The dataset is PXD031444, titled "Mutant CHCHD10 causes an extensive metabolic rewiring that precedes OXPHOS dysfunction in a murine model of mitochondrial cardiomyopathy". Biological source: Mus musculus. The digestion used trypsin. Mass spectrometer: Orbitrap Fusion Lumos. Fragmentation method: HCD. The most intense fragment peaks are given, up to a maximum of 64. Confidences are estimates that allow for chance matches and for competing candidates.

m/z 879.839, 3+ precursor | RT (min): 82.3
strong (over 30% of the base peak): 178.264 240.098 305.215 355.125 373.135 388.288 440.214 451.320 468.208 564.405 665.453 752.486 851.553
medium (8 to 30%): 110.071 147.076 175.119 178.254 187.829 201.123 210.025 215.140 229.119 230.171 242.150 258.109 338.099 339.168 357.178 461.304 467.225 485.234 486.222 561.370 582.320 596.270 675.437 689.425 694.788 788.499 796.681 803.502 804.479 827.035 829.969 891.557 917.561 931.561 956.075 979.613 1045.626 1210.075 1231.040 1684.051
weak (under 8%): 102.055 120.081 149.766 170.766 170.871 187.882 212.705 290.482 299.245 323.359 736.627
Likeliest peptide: EQDLQLEELK[+304.2071]QQVSTLK[+304.2071]
Reliability: 99%
Runners-up: nothing close
Theoretical neutral mass: 2636.4882 Da
Share of listed intensity explained: 60%
Bond coverage: 12 of 16
Protein match: General vesicular transport factor p115 (Uso1, Q9Z1Z0)
Protein's organism: Mus musculus
Precursor neutral mass: 2636.495 Da
Order not shown by the fragments: E1-Q2, Q5-L6, L9-Q11
Peak identities: 102.055 = a_1, 201.123 = internal-DL-CO, 215.140 = internal-TL, 229.119 = internal-DL, 240.098 = b_2-H2O, 242.150 = internal-LQ, 258.109 = b_2, 305.215 = cleaved tag, 355.125 = b_3-H2O, 357.178 = internal-QDL, 373.135 = b_3, 451.320 = y_1, 468.208 = b_4-H2O, 485.234 = internal-QDLQ, 486.222 = b_4, 561.370 = internal-K[+304.2071]Q, 564.405 = y_2, 596.270 = b_5-H2O, 665.453 = y_3, 675.437 = internal-ELK[+304.2071], 689.425 = internal-K[+304.2071]QQ, 752.486 = y_4, 788.499 = internal-K[+304.2071]QQV, 803.502 = internal-ELK[+304.2071]Q, 804.479 = internal-EELK[+304.2071], 827.035 = y_9^2+, 851.553 = y_5, 891.557 = y_10^2+, 956.075 = y_11^2+, 979.613 = y_6